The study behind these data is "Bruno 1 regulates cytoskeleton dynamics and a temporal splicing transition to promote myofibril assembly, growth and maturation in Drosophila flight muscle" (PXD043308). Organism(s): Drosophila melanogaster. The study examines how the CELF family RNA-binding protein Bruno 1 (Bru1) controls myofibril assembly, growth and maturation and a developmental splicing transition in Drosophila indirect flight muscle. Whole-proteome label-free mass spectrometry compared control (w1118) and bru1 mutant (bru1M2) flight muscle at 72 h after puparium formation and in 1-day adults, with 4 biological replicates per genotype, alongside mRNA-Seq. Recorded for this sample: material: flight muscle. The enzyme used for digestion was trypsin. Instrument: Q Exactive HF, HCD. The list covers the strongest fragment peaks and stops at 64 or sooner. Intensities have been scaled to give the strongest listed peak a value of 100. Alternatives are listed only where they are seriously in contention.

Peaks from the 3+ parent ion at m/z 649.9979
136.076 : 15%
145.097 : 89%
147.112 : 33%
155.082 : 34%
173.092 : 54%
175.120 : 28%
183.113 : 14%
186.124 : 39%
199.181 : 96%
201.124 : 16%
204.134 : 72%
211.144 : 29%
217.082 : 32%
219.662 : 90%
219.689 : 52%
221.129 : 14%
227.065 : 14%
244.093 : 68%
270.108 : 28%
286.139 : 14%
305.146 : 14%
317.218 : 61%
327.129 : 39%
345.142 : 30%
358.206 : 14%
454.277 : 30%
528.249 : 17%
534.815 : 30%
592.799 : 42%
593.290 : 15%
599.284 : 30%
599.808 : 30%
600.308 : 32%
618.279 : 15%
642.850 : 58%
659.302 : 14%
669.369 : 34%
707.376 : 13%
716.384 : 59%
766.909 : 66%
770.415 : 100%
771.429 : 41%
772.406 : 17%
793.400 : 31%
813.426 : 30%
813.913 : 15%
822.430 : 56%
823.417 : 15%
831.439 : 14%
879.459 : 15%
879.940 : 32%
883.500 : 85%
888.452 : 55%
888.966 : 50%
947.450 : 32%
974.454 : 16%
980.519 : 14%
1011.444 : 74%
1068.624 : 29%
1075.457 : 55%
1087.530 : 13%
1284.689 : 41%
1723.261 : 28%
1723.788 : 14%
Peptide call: ATDQTFSEK(cam)LTNTHLGK (confidence 0.90)
Modifications: carbamidomethylation on K9
Chemical formula: C83H134N24O30
Calculated mass: 1946.9698 Da
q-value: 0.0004
Observed mass: 1946.972 Da
Ion assignments: 770.415 is y7, 145.097 is a2, 883.500 is y8, 204.134 is y2, 244.093 is int. DQ, 766.909 is y13++, 317.218 is y3, 716.384 is y12++, 642.850 is y11++, 822.430 is y14-NH3++, 888.452 is y15++, 173.092 is b2, 1284.689 is y11, 186.124 is y2-H2O, 327.129 is int. TDQ-H2O, 669.369 is y6, 155.082 is b2-H2O, 147.112 is y1, 879.940 is y15-NH3++, 217.082 is int. TD, 534.815 is y9++, 454.277 is y4, 345.142 is int. TDQ, 1068.624 is y9, 270.108 is b3-H2O, 707.376 is y12-H2O++